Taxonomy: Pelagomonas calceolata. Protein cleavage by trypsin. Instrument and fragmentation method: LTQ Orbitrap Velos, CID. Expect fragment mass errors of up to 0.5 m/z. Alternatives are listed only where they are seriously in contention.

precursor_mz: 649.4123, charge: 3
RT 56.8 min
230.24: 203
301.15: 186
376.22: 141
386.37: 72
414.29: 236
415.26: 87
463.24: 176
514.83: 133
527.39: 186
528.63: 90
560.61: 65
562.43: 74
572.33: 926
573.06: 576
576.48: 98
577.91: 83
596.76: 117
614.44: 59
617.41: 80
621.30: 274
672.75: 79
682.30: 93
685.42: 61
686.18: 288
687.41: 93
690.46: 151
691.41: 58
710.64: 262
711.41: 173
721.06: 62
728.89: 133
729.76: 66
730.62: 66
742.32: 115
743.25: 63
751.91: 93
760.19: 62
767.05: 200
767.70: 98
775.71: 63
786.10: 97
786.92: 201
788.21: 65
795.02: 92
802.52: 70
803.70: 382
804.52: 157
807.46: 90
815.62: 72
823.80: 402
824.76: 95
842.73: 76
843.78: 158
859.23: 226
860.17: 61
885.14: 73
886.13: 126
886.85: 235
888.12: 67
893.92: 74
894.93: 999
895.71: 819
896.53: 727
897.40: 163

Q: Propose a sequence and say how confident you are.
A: [+229.1629]-ALIGSK[+229.1629]DLNLSK[+229.1629]
Estimated probability: 99%

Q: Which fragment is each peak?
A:
- 376.22: y1 +K[+229.1629]
- 463.24: y2 +S
- 576.48: y3 +L
- 690.46: y4 +N
- 803.70: y5 +L
- 682.30: y8^2 +SK[+229.1629]D
- 710.64: y9^2 +G
- 767.05: y10^2 +I
- 823.80: y11^2 +L
- 301.15: b1 +[+229.1629]-A
- 414.29: b2 +L
- 527.39: b3 +I
- 514.83: b6^2 +GSK[+229.1629]
- 572.33: b7^2 +D
- 686.18: b9^2 +LN
- 742.32: b10^2 +L
- 786.10: b11^2 +S
- 386.37: a2
- 415.26: b2 iso1
- 691.41: y4 iso1
- 804.52: y5 iso1

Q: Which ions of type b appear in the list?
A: b1, b2, b3, b6, b7, b9, b10 and b11.

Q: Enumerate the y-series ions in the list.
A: y1, y2, y3, y4, y5, y8, y9, y10 and y11.

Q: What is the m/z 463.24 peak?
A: Peak at m/z 463.24, assigned y2: the last 2 residues (SK), charge 1+.